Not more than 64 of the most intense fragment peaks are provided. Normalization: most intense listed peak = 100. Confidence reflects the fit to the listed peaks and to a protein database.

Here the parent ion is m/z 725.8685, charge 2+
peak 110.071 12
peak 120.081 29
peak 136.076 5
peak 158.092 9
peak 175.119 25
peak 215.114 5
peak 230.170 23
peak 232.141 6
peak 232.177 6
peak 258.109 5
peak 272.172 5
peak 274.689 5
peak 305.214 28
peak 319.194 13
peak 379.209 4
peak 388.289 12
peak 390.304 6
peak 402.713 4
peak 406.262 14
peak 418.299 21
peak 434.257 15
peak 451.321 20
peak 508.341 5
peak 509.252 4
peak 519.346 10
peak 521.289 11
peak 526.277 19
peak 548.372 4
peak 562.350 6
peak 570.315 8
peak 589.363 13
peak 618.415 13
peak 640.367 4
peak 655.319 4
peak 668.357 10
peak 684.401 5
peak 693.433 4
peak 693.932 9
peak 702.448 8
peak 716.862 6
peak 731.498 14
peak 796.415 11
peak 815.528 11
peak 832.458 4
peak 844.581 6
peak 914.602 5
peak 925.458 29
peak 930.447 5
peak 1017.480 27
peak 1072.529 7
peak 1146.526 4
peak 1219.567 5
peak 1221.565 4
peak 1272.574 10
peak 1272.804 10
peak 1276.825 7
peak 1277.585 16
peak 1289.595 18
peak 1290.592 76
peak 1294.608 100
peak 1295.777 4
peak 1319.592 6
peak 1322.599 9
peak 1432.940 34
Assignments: imm F 120.081; y(1)-NH3 158.092; y(1) 175.119; y(2)-NH3 215.114; y(2) 232.141; cleaved tag 305.214; y(3) 379.209; a(1) 406.262; b(1) 434.257; b(2) 521.289; y(4) 526.277; a(3) 640.367; y(5) 655.319; b(3) 668.357; parent-H2O(2+) 716.862; b(4) 796.415; b(5) 925.458; y(7) 930.447; y(8) 1017.480; b(6) 1072.529
Sequences that fit:
1. [TMTpro]-ESFQEFFGR (0.99)
Modifications: a TMTpro tag on the N-terminus; Chemical formula: C61[13C]7H96N14[15N]2O19; Theoretical neutral mass: 1449.7213 Da; Matched intensity: 32%; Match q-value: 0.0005; Source protein: Serum amyloid A-2 protein (Saa2, P05367); Organism: Mus musculus

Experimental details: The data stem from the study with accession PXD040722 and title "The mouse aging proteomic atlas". Origin (species): Mus musculus. The sample: strain: C57BL/6J; genotype: wild type; mixed in run: ages 6, 15, 24 and 30 months. Cleaved with trypsin. Run on Orbitrap Fusion Lumos.